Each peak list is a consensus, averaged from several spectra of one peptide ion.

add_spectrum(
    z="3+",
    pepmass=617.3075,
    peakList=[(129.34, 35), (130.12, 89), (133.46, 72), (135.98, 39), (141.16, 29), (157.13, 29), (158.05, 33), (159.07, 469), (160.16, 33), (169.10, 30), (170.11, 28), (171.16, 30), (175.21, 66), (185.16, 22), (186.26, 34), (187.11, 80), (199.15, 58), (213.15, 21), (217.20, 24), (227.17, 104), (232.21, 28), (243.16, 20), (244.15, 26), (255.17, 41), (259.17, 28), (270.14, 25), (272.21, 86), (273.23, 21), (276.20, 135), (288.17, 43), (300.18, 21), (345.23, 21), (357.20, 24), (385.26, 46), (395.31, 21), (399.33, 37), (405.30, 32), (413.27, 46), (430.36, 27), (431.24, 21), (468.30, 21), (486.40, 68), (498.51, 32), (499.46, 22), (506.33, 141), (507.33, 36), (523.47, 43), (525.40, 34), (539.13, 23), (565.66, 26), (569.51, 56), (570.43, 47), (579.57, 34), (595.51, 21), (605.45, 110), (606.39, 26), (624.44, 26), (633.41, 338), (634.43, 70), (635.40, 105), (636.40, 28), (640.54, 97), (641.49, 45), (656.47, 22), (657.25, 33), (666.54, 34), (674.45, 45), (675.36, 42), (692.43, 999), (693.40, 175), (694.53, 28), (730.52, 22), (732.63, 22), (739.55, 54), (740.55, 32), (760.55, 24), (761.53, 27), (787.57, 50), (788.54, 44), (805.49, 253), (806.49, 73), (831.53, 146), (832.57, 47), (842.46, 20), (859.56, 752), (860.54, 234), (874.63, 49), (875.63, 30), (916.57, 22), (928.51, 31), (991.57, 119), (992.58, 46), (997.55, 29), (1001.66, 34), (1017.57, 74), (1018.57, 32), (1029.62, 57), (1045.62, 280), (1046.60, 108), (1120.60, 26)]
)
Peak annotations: 159.07 immonium W, 175.21 y1, 276.20 y2, 399.33 b3, 405.30 y3, 468.30 b4-H2O, 486.40 b4, 506.33 y4, 507.33 y4 isotope, 605.45 a5, 633.41 b5, 634.43 b5 isotope, 635.40 y5, 636.40 y5 isotope, 692.43 y6, 693.40 y6 isotope, 730.52 b6, 805.49 y7, 806.49 y7 isotope, 831.53 a7, 859.56 b7, 860.54 b7 isotope, 991.57 y8, 992.58 y8 isotope, 1045.62 b8, 1046.60 b8 isotope, 1120.60 y9
Ranked matches:
1. RLESFPEWLGETETR - 99%
PTMs: none
Calculated mass: 1848.9006 Da
Share of listed intensity explained: 64%
Bond coverage: 12 of 14
Order not fixed by the main ion series: R1-E3

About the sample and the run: Species of origin: Zea mays. Fragmentation technique: HCD. Low-resolution MS/MS; allow 0.5 m/z on fragment masses.